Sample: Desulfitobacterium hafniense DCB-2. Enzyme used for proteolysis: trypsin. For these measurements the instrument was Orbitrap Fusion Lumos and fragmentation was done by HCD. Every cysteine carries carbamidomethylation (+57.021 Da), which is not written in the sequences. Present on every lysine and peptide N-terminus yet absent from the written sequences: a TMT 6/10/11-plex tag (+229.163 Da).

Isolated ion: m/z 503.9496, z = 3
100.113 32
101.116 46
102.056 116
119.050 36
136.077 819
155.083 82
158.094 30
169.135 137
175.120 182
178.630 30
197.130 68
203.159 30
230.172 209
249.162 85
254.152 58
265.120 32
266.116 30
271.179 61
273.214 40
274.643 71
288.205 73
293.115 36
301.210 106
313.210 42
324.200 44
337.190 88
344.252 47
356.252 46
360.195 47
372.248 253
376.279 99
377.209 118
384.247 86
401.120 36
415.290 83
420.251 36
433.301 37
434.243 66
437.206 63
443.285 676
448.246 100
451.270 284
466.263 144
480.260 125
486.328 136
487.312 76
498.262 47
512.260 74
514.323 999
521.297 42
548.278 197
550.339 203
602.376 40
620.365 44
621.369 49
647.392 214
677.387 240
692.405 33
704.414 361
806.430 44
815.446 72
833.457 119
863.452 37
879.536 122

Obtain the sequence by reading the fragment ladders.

A precursor at m/z 503.9496 with charge 3+ means a neutral mass of 1508.827 Da.

The y ions, taken from the C-terminus, build up from water plus a proton (19.018):
y1 175.120: +156.102 = R
y2 288.205: +113.085 = L/I
y3 451.270: +163.065 = Y
y4 550.339: +99.069 = V
y5 647.392: +97.053 = P
y6 704.414: +57.022 = G
y7 833.457: +129.043 = E
From the last y ion up to MH+: 676.38 = residues left unassigned

b series read N-terminus first; origin at a proton (1.007):
b1 301.210: +300.203 = A with the terminal +229.16
b2 372.248: +71.038 = A
b3 443.285: +71.037 = A
b4 514.323: +71.038 = A
b5 677.387: +163.064 = Y
b6 806.430: +129.043 = E
b7 863.452: +57.022 = G

Sequence matched: AAAAYEGPVYIR (theoretical mass 1508.819 Da). Note that the steps do not separate L from I.

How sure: confident
Fragment annotation: {"175.120": "y1", "288.205": "y2", "451.270": "y3", "550.339": "y4", "647.392": "y5", "324.200": "y5++", "704.414": "y6", "833.457": "y7", "301.210": "b1", "372.248": "b2", "443.285": "b3", "514.323": "b4", "677.387": "b5", "806.430": "b6", "863.452": "b7", "158.094": "y1-NH3", "271.179": "y2-NH3", "434.243": "y3-NH3", "815.446": "y7-H2O", "273.214": "a1", "344.252": "a2", "415.290": "a3", "486.328": "a4", "155.083": "internal GP", "169.135": "internal PV-CO", "197.130": "internal PV", "254.152": "internal GPV", "265.120": "internal YE-CO", "293.115": "internal YE", "360.195": "internal PVY", "102.056": "imm(E)", "136.077": "imm(Y)", "230.172": "tag ion"}